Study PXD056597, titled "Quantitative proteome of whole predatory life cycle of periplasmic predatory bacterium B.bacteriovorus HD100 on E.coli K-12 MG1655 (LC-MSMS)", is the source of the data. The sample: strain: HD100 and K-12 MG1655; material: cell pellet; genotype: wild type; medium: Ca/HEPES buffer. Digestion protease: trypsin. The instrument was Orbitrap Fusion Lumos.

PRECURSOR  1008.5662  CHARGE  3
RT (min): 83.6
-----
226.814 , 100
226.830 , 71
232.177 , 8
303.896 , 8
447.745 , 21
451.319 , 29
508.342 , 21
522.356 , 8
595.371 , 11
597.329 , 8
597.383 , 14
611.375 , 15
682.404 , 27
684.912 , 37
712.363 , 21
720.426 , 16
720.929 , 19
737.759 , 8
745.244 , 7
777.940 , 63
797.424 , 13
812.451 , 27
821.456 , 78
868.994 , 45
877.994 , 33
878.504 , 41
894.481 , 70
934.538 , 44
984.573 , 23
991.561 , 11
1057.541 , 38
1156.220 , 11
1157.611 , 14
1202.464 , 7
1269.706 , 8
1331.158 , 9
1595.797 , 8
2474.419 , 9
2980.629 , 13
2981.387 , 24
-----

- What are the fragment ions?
  451.319: y1
508.342: y2
595.371: y3
682.404: y4
797.424: y5
894.481: y6
447.745: y6++
1057.541: y7
1269.706: y9
611.375: b6++
684.912: b7++
720.426: b8++
777.940: b9++
821.456: b10++
877.994: b11++
934.538: b12++
812.451: b10-H2O++
868.994: b11-H2O++
720.929: b8++ isotope

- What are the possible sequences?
  (+304.21)-K(+304.21)AGENIFADSLLVYPDSSGK(+304.21) (prob. 99%)

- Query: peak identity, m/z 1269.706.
  Ion y9 is the peak at m/z 1269.706: the last 9 residues (LVYPDSSGK), charge 1+.

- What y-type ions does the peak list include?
  y1, y2, y3, y4, y5, y6, y7 and y9.